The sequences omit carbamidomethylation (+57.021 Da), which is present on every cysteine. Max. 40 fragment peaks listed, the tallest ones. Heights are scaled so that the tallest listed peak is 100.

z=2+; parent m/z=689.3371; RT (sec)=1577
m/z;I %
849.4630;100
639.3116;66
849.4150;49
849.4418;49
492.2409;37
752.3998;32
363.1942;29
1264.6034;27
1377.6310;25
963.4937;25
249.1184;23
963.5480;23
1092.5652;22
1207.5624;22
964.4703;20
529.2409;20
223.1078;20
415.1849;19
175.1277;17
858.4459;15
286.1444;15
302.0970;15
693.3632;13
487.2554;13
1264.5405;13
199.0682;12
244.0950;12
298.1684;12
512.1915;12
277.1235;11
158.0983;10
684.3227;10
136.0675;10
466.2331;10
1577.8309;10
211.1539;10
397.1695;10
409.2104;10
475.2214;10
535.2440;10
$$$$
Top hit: IGDENPLFESTR (99%)
PTMs: none | Formula: C59H92N16O22 | Precursor mass error: +1.8 ppm | Matched intensity: 45% | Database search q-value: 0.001 | Precursor neutral mass: 1376.660 Da | Residues the ladder does not order: S10-R12
Fragment assignments:
int. EN: 244.10
b3: 286.14
int. GDE: 302.10
y3: 363.19
b4-18: 397.17
b4: 415.18
y4-17: 475.22
int. PLFE: 487.26
y4: 492.24
b5-17: 512.19
y5: 639.31
y6: 752.40
y7: 849.44
y8: 963.49
y10: 1207.56
y11: 1264.60

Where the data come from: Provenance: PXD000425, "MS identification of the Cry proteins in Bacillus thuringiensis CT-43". This sample is of Bacillus thuringiensis origin. The protease used was trypsin.